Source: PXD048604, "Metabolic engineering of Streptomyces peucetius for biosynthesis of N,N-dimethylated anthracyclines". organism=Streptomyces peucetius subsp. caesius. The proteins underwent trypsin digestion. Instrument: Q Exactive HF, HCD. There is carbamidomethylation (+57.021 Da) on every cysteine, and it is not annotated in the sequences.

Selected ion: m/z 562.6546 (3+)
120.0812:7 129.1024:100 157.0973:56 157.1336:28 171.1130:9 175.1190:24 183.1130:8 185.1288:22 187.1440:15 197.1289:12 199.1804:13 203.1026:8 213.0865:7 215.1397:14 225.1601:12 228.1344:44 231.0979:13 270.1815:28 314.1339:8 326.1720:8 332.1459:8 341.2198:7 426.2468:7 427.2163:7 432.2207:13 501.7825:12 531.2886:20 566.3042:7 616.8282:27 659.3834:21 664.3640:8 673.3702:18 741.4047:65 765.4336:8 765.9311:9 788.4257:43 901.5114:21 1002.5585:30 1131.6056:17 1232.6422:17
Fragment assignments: 175.1190 = y1 +R; 432.2207 = y3 +QE; 531.2886 = y4 +V; 659.3834 = y5 +K; 788.4257 = y6 +E; 901.5114 = y7 +I; 1002.5585 = y8 +T; 501.7825 = y8^2; 1131.6056 = y9 +E; 566.3042 = y9^2; 1232.6422 = y10 +T; 616.8282 = y10^2; 673.3702 = y11^2 +L; 765.4336 = y13^2 +AL; 157.0973 = b2 +GV; 228.1344 = b3 +A; 341.2198 = b4 +L; 664.3640 = y11-H2O^2; 129.1024 = a2; 157.1336 = int(AL-CO); 171.1130 = int(VA); 185.1288 = int(AL); 187.1440 = int(LT-CO); 197.1289 = int(LT-H2O); 203.1026 = int(TE-CO); 213.0865 = int(TE-H2O); 215.1397 = int(LT); 231.0979 = int(TE); 314.1339 = int(TET-H2O); 332.1459 = int(TET); 765.9311 = y13^2 iso1
Candidate peptides:
1) GVALLTETIEKVQER: near certain, 99%
Calculated mass: 1684.9359 Da
Precursor mass error: +3.6 ppm
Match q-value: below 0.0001
Source protein: ParA family protein (OGH68_07655, A0ABY6IHD8)
Residues: 283-297
Measured neutral mass: 1684.942 Da